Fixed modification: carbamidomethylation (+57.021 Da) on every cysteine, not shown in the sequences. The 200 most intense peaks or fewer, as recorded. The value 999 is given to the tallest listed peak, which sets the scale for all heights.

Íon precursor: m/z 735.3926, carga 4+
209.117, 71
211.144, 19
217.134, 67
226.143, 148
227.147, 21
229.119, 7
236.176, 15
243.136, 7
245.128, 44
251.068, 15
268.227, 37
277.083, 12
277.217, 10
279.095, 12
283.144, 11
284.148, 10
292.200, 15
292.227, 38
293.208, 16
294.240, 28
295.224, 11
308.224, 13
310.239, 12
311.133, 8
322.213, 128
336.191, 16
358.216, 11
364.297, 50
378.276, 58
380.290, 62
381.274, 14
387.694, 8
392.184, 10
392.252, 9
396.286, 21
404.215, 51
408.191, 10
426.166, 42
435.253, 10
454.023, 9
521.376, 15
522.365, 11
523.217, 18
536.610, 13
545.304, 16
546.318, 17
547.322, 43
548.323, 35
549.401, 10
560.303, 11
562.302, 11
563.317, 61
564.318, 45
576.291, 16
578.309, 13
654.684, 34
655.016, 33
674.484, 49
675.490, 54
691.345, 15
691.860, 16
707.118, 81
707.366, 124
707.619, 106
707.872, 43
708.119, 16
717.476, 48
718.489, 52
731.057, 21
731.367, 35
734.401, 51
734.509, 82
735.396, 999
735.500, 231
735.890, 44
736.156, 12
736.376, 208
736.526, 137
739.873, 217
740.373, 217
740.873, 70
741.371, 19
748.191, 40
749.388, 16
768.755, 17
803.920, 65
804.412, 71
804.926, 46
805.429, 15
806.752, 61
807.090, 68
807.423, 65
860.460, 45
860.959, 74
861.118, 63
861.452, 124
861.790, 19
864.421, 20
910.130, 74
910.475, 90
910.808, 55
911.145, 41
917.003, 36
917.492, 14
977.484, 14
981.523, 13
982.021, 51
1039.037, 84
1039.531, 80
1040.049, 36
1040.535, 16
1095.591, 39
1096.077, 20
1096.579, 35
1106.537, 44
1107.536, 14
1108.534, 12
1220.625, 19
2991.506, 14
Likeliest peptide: LPFYDLLDELIKPTSLASDNSQRFR
Estimated confidence: 99%
Runners-up: none close
Molecular formula: C133H208N34O41 | Monoisotopic mass: 2937.5236 Da | Precursor error: +6.0 ppm | Intensity explained: 35% | Backbone bonds with an ion: 13 of 24 | Source protein: E3 SUMO-protein ligase PIAS1 (PIAS1, O75925) | Location: 141-165 | Organism: Homo sapiens | Residues the ladder does not order: D5-L6, T14-D19, N20-R25
Fragment annotation: 739.873 y13++ | 740.373 y13++ isotope | 861.452 y22+++ isotope | 707.366 y24++++ isotope | 707.619 y24++++ 2nd isotope | 1039.037 y18++ | 707.118 y24++++ | 1039.531 y18++ isotope | 860.959 y15++ isotope | 910.130 y23+++ | 740.873 y13++ 2nd isotope | 807.090 y21+++ isotope | 803.920 y14++ | 807.423 y21+++ 2nd isotope | 861.118 y22+++ | 806.752 y21+++ | 404.215 y6++ | 860.460 y15++ | 1106.537 b9 | 707.872 y24++++ 3rd isotope | 426.166 int FYD | 1095.591 y19++ | 917.003 y16++ | 654.684 y17+++ | 655.016 y17+++ isotope | 741.371 y13++ 3rd isotope | 211.144 b2 | 861.790 y22+++ 2nd isotope | 523.217 int PFYD | 749.388 b6 | 691.345 y12++ | 1107.536 b9 isotope | 981.523 y17++ | 1108.534 b9 2nd isotope | 358.216 b3 | 392.184 int YDL | 408.191 int PFY

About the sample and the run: Sample origin: Homo sapiens. Peptides were produced with trypsin as the protease. These are HCD spectra.